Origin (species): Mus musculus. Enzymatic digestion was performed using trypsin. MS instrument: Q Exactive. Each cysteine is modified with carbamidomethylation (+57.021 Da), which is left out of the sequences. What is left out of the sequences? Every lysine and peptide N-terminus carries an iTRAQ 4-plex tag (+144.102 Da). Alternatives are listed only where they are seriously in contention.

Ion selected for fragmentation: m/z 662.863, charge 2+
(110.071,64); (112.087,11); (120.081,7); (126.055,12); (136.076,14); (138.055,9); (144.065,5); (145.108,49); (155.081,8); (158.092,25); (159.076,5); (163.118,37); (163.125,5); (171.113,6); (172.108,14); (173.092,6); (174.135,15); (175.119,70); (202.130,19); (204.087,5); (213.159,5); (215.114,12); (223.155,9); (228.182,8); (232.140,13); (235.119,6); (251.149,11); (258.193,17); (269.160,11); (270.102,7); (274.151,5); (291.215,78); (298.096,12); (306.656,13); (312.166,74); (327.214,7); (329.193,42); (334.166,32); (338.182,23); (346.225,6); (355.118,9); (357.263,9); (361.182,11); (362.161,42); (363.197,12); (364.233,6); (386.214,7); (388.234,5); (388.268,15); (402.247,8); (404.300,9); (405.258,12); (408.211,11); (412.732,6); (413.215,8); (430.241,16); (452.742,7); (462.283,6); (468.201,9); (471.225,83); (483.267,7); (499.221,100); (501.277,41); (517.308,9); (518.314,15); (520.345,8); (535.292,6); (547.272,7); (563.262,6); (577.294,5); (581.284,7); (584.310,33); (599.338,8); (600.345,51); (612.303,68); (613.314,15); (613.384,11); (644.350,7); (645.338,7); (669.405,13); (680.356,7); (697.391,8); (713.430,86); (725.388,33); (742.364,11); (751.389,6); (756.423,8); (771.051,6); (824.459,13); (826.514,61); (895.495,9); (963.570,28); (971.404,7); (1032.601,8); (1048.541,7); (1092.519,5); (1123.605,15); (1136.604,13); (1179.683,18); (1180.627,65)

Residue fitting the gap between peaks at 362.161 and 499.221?
The residue mass of histidine (H) is 137.059, which matches the gap of 137.060.

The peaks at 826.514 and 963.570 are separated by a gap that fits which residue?
That is a gap of 137.056, so it matches histidine (H) (residue mass 137.059).

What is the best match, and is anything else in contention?
  GCHLLVATPGR | 90%

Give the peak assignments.
* 110.071 = imm. H
* 112.087 = imm. R-NH3
* 145.108 = cleaved tag
* 155.081 = internal PG
* 158.092 = y1-NH3
* 171.113 = internal VA
* 173.092 = internal AT
* 174.135 = a1
* 175.119 = y1
* 202.130 = b1
* 213.159 = internal LV
* 215.114 = y2-NH3
* 223.155 = internal HL-CO
* 232.140 = y2
* 251.149 = internal HL
* 270.102 = internal CH-CO
* 298.096 = internal CH
* 312.166 = y3-NH3
* 329.193 = y3
* 334.166 = a2
* 362.161 = b2
* 363.197 = b5++
* 364.233 = internal HLL
* 412.732 = b6++
* 413.215 = y4-NH3
* 430.241 = y4
* 471.225 = a3
* 483.267 = y5-H2O
* 499.221 = b3
* 501.277 = y5
* 584.310 = a4
* 600.345 = y6
* 612.303 = b4
* 697.391 = a5
* 713.430 = y7
* 725.388 = b5
* 824.459 = b6
* 826.514 = y8
* 895.495 = b7
* 963.570 = y9
* 1123.605 = y10

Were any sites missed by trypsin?
No missed sites.

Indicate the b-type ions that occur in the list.
b1, b2, b3, b4, b5, b6 and b7.

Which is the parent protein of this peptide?
Putative ATP-dependent RNA helicase Pl10 (D1Pas1, P16381), residues 315 to 325; number of other genes with the same peptide: 2.

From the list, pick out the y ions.
y1, y2, y3, y4, y5, y6, y7, y8, y9 and y10.